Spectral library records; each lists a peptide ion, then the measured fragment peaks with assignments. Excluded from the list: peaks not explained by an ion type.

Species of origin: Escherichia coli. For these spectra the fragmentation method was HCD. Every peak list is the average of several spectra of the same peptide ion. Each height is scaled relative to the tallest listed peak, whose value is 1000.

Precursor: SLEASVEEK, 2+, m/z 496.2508
<pre>
(72.081 | 243) Imm-V
(84.045 | 95) Imm-E-H2O
(84.081 | 79) Imm-K-NH3
(86.097 | 323) Imm-L/I
(102.055 | 227) Imm-E
(129.102 | 152) y(1)-H2O
(130.086 | 51) y(1)-NH3
(147.113 | 102) y(1)
(173.092 | 430) int EA-CO
(173.128 | 1000) a(2)
(183.076 | 41) int EA-H2O
(201.087 | 184) int EA
(201.123 | 243) b(2)
(258.145 | 69) y(2)-H2O
(276.155 | 73) y(2)
(405.198 | 59) y(3)
(591.298 | 61) y(5)
(662.336 | 97) y(6)
(791.376 | 127) y(7)
</pre>
ID confidence: near certain

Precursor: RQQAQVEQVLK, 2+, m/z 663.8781
<pre>
(101.071 | 376) Imm-Q
(102.055 | 203) Imm-E
(129.102 | 613) y(1)-H2O
(130.086 | 474) y(1)-NH3
(147.113 | 949) y(1)
(229.118 | 133) int VE
(240.098 | 158) int EQ-H2O
(242.186 | 95) y(2)-H2O
(258.109 | 225) int EQ
(260.197 | 633) y(2)
(306.664 | 264) b(5)(2+)
(356.198 | 193) b(6)(2+)
(359.265 | 123) y(3)
(413.226 | 114) b(3)
(420.720 | 157) b(7)(2+)
(484.263 | 187) b(4)
(595.296 | 91) b(5)-NH3
(612.322 | 761) b(5)
(683.395 | 224) a(6)
(711.390 | 570) b(6)
(812.437 | 193) a(7)
(823.406 | 105) b(7)-NH3
(840.432 | 1000) b(7)
(940.495 | 274) a(8)
(951.465 | 106) b(8)-NH3
(968.491 | 939) b(8)
(1039.564 | 754) a(9)
(1067.560 | 427) b(9)
(1152.649 | 239) a(10)
(1180.643 | 151) b(10)
</pre>
ID confidence: near certain

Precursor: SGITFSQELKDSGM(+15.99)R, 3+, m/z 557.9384
<pre>
(120.082 | 341) Imm-F
(143.119 | 298) int GI-CO
(145.062 | 163) b(2)
(171.114 | 157) int GI
(175.120 | 456) y(1)
(215.140 | 222) int IT
(216.099 | 131) int SQ
(221.130 | 438) int TF-CO
(249.125 | 182) int TF
(258.146 | 221) b(3)
(359.195 | 124) b(4)
(402.208 | 146) y(4)-CH4SO
(466.210 | 244) y(4)
(517.240 | 163) y(5)-CH4SO
(551.782 | 295) y(10)-CH4SO(2+)
(581.237 | 228) y(5)
(583.780 | 531) y(10)(2+)
(625.316 | 316) y(11)-CH4SO(2+)
(645.336 | 165) y(6)-CH4SO
(657.314 | 505) y(11)(2+)
(675.840 | 651) b(13)(2+)
(707.839 | 1000) y(12)(2+)
(709.333 | 287) y(6)
(758.421 | 149) y(7)-CH4SO
(822.417 | 180) y(7)
(887.465 | 132) y(8)-CH4SO
(951.463 | 141) y(8)
</pre>
ID confidence: near certain

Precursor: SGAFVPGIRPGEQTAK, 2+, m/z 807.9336
<pre>
(120.081 | 223) Imm-F
(129.102 | 54) y(1)-H2O
(130.086 | 37) y(1)-NH3
(145.061 | 50) b(2)
(147.113 | 74) y(1)
(216.098 | 313) b(3)
(218.150 | 54) y(2)
(219.113 | 24) int AF
(319.197 | 31) y(3)
(335.171 | 262) a(4)
(345.155 | 41) b(4)-H2O
(363.166 | 443) b(4)
(434.239 | 131) a(5)
(444.224 | 32) b(5)-H2O
(462.234 | 122) b(5)
(568.809 | 24) y(11)-NH3(2+)
(577.319 | 324) y(11)(2+)
(626.853 | 66) y(12)(2+)
(700.388 | 32) y(13)(2+)
(730.372 | 48) y(7)
(885.494 | 28) b(9)
(886.479 | 40) y(8)
(1056.579 | 45) y(10)
(1135.621 | 42) y(11)-H2O
(1136.610 | 62) y(11)-NH3
(1153.631 | 1000) y(11)
(1168.611 | 23) b(12)
(1252.700 | 73) y(12)
(1468.752 | 24) b(15)
</pre>
ID confidence: near certain

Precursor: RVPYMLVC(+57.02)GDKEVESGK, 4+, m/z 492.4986
<pre>
(136.076 | 189) Imm-Y
(147.113 | 210) y(1)
(185.165 | 246) int LV-CO
(186.124 | 72) y(2)-H2O
(197.128 | 73) int VP
(204.134 | 160) y(2)
(213.160 | 80) int LV
(217.137 | 156) int ML-CO
(228.182 | 113) a(2)
(245.132 | 99) int ML
(256.177 | 452) b(2)
(291.166 | 272) y(3)
(333.086 | 103) int C(+57.02)GD
(402.198 | 68) y(4)-H2O
(420.209 | 112) y(4)
(474.736 | 106) y(9)(2+)
(488.298 | 398) a(4)
(516.293 | 1000) b(4)
(519.278 | 107) y(5)
(545.745 | 92) y(10)-H2O(2+)
(546.239 | 109) y(10)-NH3(2+)
(554.750 | 804) y(10)(2+)
(604.284 | 441) y(11)(2+)
(619.339 | 252) a(5)
(647.333 | 674) b(5)
(660.827 | 280) y(12)(2+)
(726.346 | 105) y(13)(2+)
(732.423 | 131) a(6)
(760.417 | 272) b(6)
(776.416 | 93) y(7)
(948.463 | 231) y(9)
(1108.493 | 230) y(10)
</pre>
ID confidence: near certain

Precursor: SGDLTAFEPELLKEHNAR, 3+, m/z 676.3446
<pre>
(145.062 | 196) b(2)
(145.098 | 76) int TA-CO
(173.093 | 118) int TA
(175.120 | 149) y(1)
(187.145 | 113) int LT-CO
(191.119 | 105) int AF-CO
(197.130 | 114) int LT-H2O
(215.140 | 150) int LT
(219.114 | 112) int AF
(249.125 | 77) int FE-CO
(260.089 | 961) b(3)
(277.120 | 116) int FE
(320.162 | 98) int TAF
(340.189 | 135) int PEL
(490.788 | 81) y(8)(2+)
(497.260 | 183) y(4)
(603.836 | 1000) y(10)(2+)
(626.303 | 240) y(5)
(659.349 | 270) y(11)-H2O(2+)
(668.357 | 151) y(11)(2+)
(741.891 | 308) y(12)(2+)
(754.399 | 306) y(6)
(777.411 | 369) y(13)(2+)
(827.935 | 351) y(14)(2+)
(867.484 | 228) y(7)
(980.568 | 130) y(8)
(1206.665 | 584) y(10)
(1335.708 | 76) y(11)
</pre>
ID confidence: near certain